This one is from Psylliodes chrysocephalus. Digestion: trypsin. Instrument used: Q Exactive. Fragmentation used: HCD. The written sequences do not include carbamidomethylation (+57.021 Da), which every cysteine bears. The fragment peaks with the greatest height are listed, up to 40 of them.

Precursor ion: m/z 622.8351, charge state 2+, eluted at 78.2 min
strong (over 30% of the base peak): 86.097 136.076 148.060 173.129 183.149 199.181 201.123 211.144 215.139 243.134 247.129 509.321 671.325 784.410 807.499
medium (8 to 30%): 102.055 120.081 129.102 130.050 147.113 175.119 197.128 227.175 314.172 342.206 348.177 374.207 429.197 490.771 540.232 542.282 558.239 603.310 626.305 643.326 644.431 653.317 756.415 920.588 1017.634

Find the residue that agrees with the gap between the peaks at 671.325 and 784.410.
The step is 113.085; leucine or isoleucine (L/I) has residue mass 113.084 and matches it.

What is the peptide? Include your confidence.
  LEAEDLIITVE [very strong]

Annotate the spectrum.
immonium L/I at 86.097, immonium E at 102.055, y1-H2O at 130.050, y1 at 148.060, internal-TV-CO at 173.129, internal-LI-CO at 199.181, internal-TV at 201.123, a2 at 215.139, internal-LI at 227.175, b2 at 243.134, y2 at 247.129, b3 at 314.172, y3 at 348.177, internal-AEDL at 429.197, b5-H2O at 540.232, b5 at 558.239, a6 at 643.326, b6-H2O at 653.317, b6 at 671.325, a7 at 756.415, b7 at 784.410

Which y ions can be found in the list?
y1, y2 and y3.

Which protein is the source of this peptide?
Pyruvate carboxylase (PSYICH_LOCUS11609, A0A9P0CYZ9), residues 1174 to 1184.

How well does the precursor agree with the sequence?
The calculated m/z equals 622.8347; accordingly, the error equals +0.7 ppm.

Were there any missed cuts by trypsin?
No, none.